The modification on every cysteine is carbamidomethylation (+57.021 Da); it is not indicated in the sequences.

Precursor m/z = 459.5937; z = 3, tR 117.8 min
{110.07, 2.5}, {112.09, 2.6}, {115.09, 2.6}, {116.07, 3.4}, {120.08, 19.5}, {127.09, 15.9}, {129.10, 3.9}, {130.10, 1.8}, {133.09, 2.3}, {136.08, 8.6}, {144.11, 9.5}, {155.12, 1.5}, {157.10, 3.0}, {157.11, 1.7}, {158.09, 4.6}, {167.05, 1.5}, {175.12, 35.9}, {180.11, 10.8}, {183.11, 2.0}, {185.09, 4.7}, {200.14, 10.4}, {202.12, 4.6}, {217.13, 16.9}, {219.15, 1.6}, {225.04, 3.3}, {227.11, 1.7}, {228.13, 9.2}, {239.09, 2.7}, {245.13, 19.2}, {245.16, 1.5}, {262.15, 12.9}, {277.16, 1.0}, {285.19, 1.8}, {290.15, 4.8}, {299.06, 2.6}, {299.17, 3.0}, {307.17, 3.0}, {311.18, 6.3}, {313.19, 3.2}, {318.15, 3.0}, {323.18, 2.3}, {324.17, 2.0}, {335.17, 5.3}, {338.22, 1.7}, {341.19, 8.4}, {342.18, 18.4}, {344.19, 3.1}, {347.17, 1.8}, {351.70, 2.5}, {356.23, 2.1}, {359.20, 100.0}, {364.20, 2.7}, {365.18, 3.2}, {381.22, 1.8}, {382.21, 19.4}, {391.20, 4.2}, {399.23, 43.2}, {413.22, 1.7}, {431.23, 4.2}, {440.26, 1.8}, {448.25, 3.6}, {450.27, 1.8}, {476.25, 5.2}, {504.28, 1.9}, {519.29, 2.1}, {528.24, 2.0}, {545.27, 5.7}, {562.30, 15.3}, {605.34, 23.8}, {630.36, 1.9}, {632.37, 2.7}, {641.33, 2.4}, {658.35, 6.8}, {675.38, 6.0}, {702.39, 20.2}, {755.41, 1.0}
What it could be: unidentified

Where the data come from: The material is from Homo sapiens. Human articular cartilage from osteoarthritis patients with or without type 2 diabetes was profiled to find protein (and lipid) differences linked to the metabolic osteoarthritis/diabetes phenotype. The proteomic part uses label-free shotgun LC-MS/MS of cartilage digests. Cleavage enzyme: trypsin. Fragmentation by HCD; spectra measured on Q Exactive.